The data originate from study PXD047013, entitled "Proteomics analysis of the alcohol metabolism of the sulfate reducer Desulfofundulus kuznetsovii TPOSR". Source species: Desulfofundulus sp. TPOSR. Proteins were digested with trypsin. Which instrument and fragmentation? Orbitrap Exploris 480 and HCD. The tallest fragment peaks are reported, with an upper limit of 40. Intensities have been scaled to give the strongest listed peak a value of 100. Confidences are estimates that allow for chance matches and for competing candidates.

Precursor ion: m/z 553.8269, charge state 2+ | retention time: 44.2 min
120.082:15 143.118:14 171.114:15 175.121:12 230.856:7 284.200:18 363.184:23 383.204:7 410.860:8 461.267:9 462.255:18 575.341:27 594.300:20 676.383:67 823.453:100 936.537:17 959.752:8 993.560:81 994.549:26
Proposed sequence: IGIFTLVGMR, 0.99
Mods: none
Elemental formula: C51H87N13O12S
Precursor error: +6.7 ppm
Share of listed intensity explained: 83%
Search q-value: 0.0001
Neutral mass: 1105.639 Da
Order taken from the database: G8-M9
Fragment assignments: 823.453 is y7, 993.560 is y9, 676.383 is y6, 575.341 is y5, 363.184 is y3, 462.255 is y4, 284.200 is b3, 936.537 is y8, 120.082 is imm(F), 171.114 is b2, 143.118 is a2, 175.121 is y1